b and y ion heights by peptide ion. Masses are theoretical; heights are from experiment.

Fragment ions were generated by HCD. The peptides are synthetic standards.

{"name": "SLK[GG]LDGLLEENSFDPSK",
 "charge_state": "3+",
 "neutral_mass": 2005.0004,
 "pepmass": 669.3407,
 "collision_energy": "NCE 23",
 "mz_array": [147.113, 201.123, 234.145, 331.198, 397.688, 421.243, 443.261, 446.225, 462.209, 477.785, 526.730, 542.306, 556.345, 583.272, 593.293, 606.827, 663.849, 668.325, 671.372, 680.325, 707.365, 725.838, 728.394, 782.380, 794.368, 838.412, 841.478, 903.449, 923.411, 930.455, 954.562, 1052.453, 1083.604, 1165.537, 1212.647],
 "intensity_array": [10, 25, 4, 72, 6, 10, 33, 30, 8, 22, 17, 27, 15, 32, 37, 19, 6, 3, 14, 47, 14, 7, 14, 13, 69, 13, 100, 45, 64, 3, 48, 69, 21, 14, 6],
 "annotation": ["y1", "b2", "y2", "y3", "y7 2+", "b7 2+", "b3", "y4", "y8 2+", "b8 2+", "y9 2+", "b9 2+", "b4", "y10 2+", "y5", "b10 2+", "b11 2+", "y12 2+", "b5", "y6", "b12 2+", "y13 2+", "b6", "y14 2+", "y7", "b14 2+", "b7", "y15 2+", "y8", "b16 2+", "b8", "y9", "b9", "y10", "b10"]}

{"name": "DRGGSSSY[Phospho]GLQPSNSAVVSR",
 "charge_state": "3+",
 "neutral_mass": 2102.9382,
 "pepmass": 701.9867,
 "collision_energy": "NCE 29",
 "mz_array": [175.119, 262.151, 361.219, 458.746, 460.288, 473.210, 474.166, 530.708, 531.325, 560.242, 594.738, 618.357, 647.274, 732.400, 819.432, 890.304, 916.485, 947.325, 1044.543, 1060.410, 1188.468],
 "intensity_array": [2, 2, 5, 55, 7, 1, 10, 5, 8, 1, 2, 7, 5, 11, 10, 7, 100, 42, 7, 25, 41],
 "annotation": ["y1", "y2", "y3", "y9 2+", "y4", "b5", "b9 2+", "b10 2+", "y5", "b6", "b11 2+", "y6", "b7", "y7", "y8", "b8", "y9", "b9", "y10", "b10", "b11"]}

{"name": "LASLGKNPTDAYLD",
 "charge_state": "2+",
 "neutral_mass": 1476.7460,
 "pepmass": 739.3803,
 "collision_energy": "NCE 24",
 "mz_array": [134.045, 185.128, 247.129, 272.160, 385.245, 410.192, 442.266, 481.229, 499.269, 534.788, 570.361, 596.256, 603.804, 616.320, 647.320, 672.862, 794.357, 882.504, 908.400, 997.531, 1036.495, 1068.568, 1093.516, 1206.600, 1231.632, 1293.632],
 "intensity_array": [2, 26, 94, 20, 8, 24, 4, 6, 20, 98, 10, 2, 4, 100, 12, 40, 16, 8, 6, 14, 4, 68, 26, 6, 74, 12],
 "annotation": ["y1", "b2", "y2", "b3", "b4", "y3", "b5", "y4", "b10 2+", "b11 2+", "b6", "y5", "y11 2+", "b12 2+", "y12 2+", "b13 2+", "y7", "b9", "y8", "b10", "y9", "b11", "y10", "y11", "b12", "y12"]}

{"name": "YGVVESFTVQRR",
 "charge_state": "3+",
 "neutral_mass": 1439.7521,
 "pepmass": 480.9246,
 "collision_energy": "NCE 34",
 "mz_array": [175.119, 221.092, 320.160, 330.201, 403.735, 447.251, 511.773, 561.307, 610.841, 635.304, 639.352, 659.395, 806.463, 893.495, 1022.538, 1121.606],
 "intensity_array": [10, 21, 4, 1, 3, 24, 30, 65, 30, 4, 100, 2, 1, 2, 2, 2],
 "annotation": ["y1", "b2", "b3", "y5 2+", "y6 2+", "y7 2+", "y8 2+", "y9 2+", "y10 2+", "b6", "y11 2+", "y5", "y6", "y7", "y8", "y9"]}

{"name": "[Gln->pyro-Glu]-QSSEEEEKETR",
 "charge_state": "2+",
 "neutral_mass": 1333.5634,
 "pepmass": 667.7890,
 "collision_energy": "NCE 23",
 "mz_array": [175.119, 199.071, 276.167, 396.198, 405.209, 415.146, 460.720, 525.241, 533.304, 544.189, 568.757, 662.347, 673.231, 791.389, 802.274, 920.432, 1059.411, 1160.459],
 "intensity_array": [29, 7, 100, 14, 79, 34, 94, 22, 76, 45, 33, 96, 25, 66, 10, 34, 51, 12],
 "annotation": ["y1", "b2", "y2", "y6 2+", "y3", "b4", "y7 2+", "y8 2+", "y4", "b5", "y9 2+", "y5", "b6", "y6", "b7", "y7", "b9", "b10"]}

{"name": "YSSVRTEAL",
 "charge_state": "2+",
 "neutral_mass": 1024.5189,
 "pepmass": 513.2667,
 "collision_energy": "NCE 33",
 "mz_array": [132.102, 203.139, 251.103, 412.201, 589.330, 593.304, 688.399, 694.352, 775.431, 823.394, 862.463, 894.432],
 "intensity_array": [20, 10, 16, 1, 11, 3, 13, 1, 100, 21, 96, 16],
 "annotation": ["y1", "y2", "b2", "b7 2+", "y5", "b5", "y6", "b6", "y7", "b7", "y8", "b8"]}

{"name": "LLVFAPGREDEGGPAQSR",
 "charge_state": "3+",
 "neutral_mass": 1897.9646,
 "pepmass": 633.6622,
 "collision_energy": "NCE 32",
 "mz_array": [175.119, 227.175, 262.151, 279.653, 326.244, 473.312, 558.299, 615.321, 629.792, 672.342, 678.319, 713.837, 787.371, 801.385, 836.906, 893.448],
 "intensity_array": [3, 67, 1, 3, 10, 1, 2, 1, 3, 7, 80, 52, 100, 8, 79, 7],
 "annotation": ["y1", "b2", "y2", "y5 2+", "b3", "b4", "y5", "y6", "y12 2+", "y7", "y13 2+", "y14 2+", "y15 2+", "y8", "y16 2+", "y17 2+"]}

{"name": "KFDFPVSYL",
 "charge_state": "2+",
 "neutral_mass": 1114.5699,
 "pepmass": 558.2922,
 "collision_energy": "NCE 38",
 "mz_array": [132.102, 276.171, 295.165, 318.163, 382.197, 391.198, 538.266, 578.318, 635.319, 734.387, 821.419, 984.483],
 "intensity_array": [75, 7, 57, 7, 2, 27, 100, 6, 14, 26, 22, 5],
 "annotation": ["y1", "b2", "y2", "b5 2+", "y3", "b3", "b4", "y5", "b5", "b6", "b7", "b8"]}